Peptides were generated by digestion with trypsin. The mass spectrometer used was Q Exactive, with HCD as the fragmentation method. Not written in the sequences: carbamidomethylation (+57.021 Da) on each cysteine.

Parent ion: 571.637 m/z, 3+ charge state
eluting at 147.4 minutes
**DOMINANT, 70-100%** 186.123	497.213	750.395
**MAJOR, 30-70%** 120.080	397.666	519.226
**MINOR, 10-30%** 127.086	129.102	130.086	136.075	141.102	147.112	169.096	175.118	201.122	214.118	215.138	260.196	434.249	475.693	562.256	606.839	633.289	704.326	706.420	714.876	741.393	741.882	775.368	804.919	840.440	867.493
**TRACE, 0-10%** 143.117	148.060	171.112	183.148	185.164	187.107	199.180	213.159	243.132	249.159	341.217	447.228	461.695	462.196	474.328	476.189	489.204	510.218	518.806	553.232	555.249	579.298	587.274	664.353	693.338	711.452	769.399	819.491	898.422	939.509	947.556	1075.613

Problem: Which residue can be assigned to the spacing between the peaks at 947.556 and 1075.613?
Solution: The spacing of 128.057 matches glutamine (Q), whose residue mass is 128.059.

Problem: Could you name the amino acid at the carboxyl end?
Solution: That is lysine (K).

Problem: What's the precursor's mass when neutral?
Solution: With 1.00728 as the proton mass, (m/z − 1.00728) × 3 = 1711.889 Da.

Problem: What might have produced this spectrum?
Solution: NVATDHQQLTMTILK - 0.99

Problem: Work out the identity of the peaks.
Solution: 147.112 [y1] | 260.196 [y2] | 474.328 [y4] | 706.420 [y6] | 819.491 [y7] | 947.556 [y8] | 1075.613 [y9] | 606.839 [y10(2+)] | 664.353 [y11(2+)] | 714.876 [y12(2+)] | 750.395 [y13(2+)] | 214.118 [b2] | 129.102 [y1-18] | 130.086 [y1-17] | 741.393 [y13-18(2+)] | 741.882 [y13-17(2+)] | 186.123 [a2] | 447.228 [int. LTMT]